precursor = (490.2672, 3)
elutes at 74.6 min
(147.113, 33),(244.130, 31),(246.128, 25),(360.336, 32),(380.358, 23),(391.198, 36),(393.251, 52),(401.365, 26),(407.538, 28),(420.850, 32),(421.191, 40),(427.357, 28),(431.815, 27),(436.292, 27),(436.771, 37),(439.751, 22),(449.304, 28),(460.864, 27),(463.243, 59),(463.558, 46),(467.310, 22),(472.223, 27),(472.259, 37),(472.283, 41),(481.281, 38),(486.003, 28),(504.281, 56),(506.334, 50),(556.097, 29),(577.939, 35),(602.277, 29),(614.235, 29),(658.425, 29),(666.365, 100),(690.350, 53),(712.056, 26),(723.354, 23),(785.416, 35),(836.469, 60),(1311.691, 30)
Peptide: KDFLEGLC[Carbamidomethyl]LFVK [near certain, 99%]
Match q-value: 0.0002 | Protein match: Immune mapped protein 2 N-terminal domain-containing protein (TGME49_253820, A0A125YVL1) | Location: 127-138 | Precursor neutral mass: 1467.780 Da | Order taken from the database: K1-D2, F10-V11
Assigned peaks:
mz,ion
147.113,y1
244.130,b2
391.198,b3
393.251,y3
421.191,int C[Carbamidomethyl]LF
504.281,b4
506.334,y4
666.365,y5
690.350,b6
785.416,b7-H2O
836.469,y7

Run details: Sampled organism(s): Toxoplasma gondii ME49. Biotinylated proteins enriched on streptavidin magnetic beads, separated by SDS-PAGE, in-gel reduced, alkylated and trypsin-digested; peptides analysed by LC-MS/MS on Orbitrap Astral and Orbitrap Eclipse. Experimental condition: extract: streptavidin enrichment of biotinylated proteins, in-gel tryptic digest. Cleavage enzyme: trypsin.